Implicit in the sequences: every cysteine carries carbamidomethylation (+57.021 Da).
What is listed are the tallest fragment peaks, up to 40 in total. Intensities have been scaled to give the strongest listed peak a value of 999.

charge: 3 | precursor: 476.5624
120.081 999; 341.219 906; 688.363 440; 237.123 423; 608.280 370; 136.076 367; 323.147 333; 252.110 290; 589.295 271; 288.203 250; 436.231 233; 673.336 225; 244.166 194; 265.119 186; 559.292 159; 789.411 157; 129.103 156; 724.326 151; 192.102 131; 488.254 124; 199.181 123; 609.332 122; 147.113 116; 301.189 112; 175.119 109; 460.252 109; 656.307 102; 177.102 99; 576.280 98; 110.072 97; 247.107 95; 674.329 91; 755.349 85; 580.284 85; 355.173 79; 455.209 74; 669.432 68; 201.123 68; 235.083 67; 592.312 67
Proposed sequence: NHALN(+0.98)GFNAM(+15.99)PPK
Chance of being right: 95%
Other candidates: none
Modifications: deamidation on N5 and oxidation on M10 | Molecular formula: C62H94N18O19S | Error: -0.7 ppm | Backbone bonds with an ion: 10 of 12 | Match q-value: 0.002 | Protein match: Cytochrome c5 (VC_0168, Q9KVH8) | Residues: 101-113 | Measured neutral mass: 1426.665 Da
Fragment annotation: Imm-F (120.08); y3 (341.22); b6 (608.28); b3 (323.15); b2 (252.11); b4 (436.23); y6 (673.34); y2 (244.17); y5 (559.29); y1-H2O (129.10); y4 (488.25); y6-CH4SO (609.33); y1 (147.11); y6-NH3 (656.31); Imm-H (110.07); b7 (755.35); a6 (580.28); b2-NH3 (235.08)

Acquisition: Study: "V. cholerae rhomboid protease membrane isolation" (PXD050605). The specimen is from Vibrio cholerae O1 biovar El Tor str. N16961. Sample conditions: strain: N16961; material: membrane fraction; fraction: gel band 10. Peptides were generated by digestion with trypsin. Source instrument: Orbitrap Fusion Lumos.